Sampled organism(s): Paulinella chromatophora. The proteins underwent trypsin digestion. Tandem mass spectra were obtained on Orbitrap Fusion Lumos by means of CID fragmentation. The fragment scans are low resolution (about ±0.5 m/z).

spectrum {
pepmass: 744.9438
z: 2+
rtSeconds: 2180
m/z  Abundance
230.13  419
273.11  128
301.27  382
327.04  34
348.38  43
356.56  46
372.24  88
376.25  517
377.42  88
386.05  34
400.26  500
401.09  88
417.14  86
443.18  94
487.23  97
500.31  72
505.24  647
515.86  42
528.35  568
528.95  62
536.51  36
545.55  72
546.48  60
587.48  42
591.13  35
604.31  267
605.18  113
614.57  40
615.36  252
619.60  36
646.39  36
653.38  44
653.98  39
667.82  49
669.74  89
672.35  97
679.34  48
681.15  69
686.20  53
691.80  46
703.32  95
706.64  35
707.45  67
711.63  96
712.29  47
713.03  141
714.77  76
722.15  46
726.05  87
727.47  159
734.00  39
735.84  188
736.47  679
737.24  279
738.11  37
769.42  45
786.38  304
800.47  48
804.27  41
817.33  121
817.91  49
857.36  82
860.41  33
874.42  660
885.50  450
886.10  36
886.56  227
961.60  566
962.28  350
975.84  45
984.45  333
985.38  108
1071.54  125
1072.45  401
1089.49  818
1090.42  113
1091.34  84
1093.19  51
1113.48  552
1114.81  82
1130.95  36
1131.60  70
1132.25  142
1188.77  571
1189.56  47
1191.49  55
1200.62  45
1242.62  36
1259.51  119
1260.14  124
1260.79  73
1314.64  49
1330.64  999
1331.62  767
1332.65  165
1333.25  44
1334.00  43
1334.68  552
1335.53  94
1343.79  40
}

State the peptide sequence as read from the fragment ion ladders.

The uncharged mass of the precursor at m/z 744.9438 (2+) is 1487.873 Da.

Take water plus a proton (19.018) as the start and read the y series from the C-terminus:
y1 376.25: +357.23 = K(+229.16)
y2 505.24: +128.99 = E
y3 604.31: +99.07 = V
y4 703.32: +99.01 = V
y5 817.33: +114.01 = N
y6 874.42: +57.09 = G
y7 961.60: +87.18 = S
y8 1089.49: +127.89 = Q
y9 1188.77: +99.28 = V
The last y ion falls 300.11 short of MH+, which corresponds to A with the terminal +229.16

Stepping through the b ions from the N-terminus, beginning from a proton (1.007):
b1 301.27: +300.26 = A with the terminal +229.16
b2 400.26: +98.99 = V
b3 528.35: +128.09 = Q
b4 615.36: +87.01 = S
b5 672.35: +56.99 = G
b6 786.38: +114.03 = N
b7 885.50: +99.12 = V
b8 984.45: +98.95 = V
b9 1113.48: +129.03 = E
(MH+ - H2O) less the final b ion: 357.39 = K(+229.16)

The match is (tmt)-AVQSGNVVEK(tmt) (calculated mass 1487.871 Da).

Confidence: high
Peaks accounted for: a1 = 273.11, b1 = 301.27, a2 = 372.24, y1 = 376.25, y1 13C = 377.42, b2 = 400.26, b2 13C = 401.09, y2-H2O = 487.23, a3 = 500.31, y2 = 505.24, b3 = 528.35, y3 = 604.31, y3 13C = 605.18, b4 = 615.36, b5 = 672.35, y4 = 703.32, parent-H2O++ = 735.84, b6-NH3 = 769.42, b6 = 786.38, y5-NH3 = 800.47, y5 = 817.33, y6 = 874.42, b7 = 885.50, y7 = 961.60, b8 = 984.45, b8 13C = 985.38, y8-H2O = 1071.54, y8 = 1089.49, y8 13C = 1090.42, b9 = 1113.48, y9 = 1188.77